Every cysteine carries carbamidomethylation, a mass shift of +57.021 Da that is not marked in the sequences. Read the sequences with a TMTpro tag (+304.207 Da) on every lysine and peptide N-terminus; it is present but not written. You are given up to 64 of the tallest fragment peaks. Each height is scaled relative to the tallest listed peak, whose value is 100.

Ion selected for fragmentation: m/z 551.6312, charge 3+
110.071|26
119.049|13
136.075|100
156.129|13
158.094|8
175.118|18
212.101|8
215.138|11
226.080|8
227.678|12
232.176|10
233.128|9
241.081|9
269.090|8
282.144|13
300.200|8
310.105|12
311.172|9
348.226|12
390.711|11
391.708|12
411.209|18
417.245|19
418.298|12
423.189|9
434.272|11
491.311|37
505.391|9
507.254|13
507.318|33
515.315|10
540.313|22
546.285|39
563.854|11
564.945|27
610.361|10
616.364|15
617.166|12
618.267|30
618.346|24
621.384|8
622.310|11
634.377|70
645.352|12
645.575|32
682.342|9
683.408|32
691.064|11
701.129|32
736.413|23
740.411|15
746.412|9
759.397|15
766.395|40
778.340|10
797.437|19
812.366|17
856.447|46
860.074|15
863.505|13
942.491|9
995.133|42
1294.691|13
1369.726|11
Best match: LSEYPNVEELR, probability 0.99
Modified residues: only the fixed ones | Formula: C67[13C]7H118N16[15N]2O24 | Theoretical neutral mass: 1651.8742 Da | Mass error: -1.5 ppm | Intensity explained: 32% | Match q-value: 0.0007 | Source protein: Rho guanine nucleotide exchange factor 12 (ARHGEF12, Q9NZN5) | Taxon: Homo sapiens | Precursor neutral mass: 1651.872 Da
Fragment assignments: 175.118 y1 | 417.245 y3 | 546.285 y4 | 645.352 y5 | 759.397 y6 | 856.447 y7 | 418.298 b1 | 634.377 b3 | 797.437 b4 | 158.094 y1-NH3 | 616.364 b3-H2O | 311.172 internal PNV | 682.342 internal PNVEEL | 136.075 Imm-Y

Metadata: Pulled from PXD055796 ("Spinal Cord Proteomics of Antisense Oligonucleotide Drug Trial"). The sample originates from Homo sapiens. Experimental condition: run type: fraction series; material: spinal cord tissue; extract: high-pH reversed-phase peptide fraction; fraction: 54. The sample was digested using trypsin. Acquisition: HCD on Orbitrap Astral.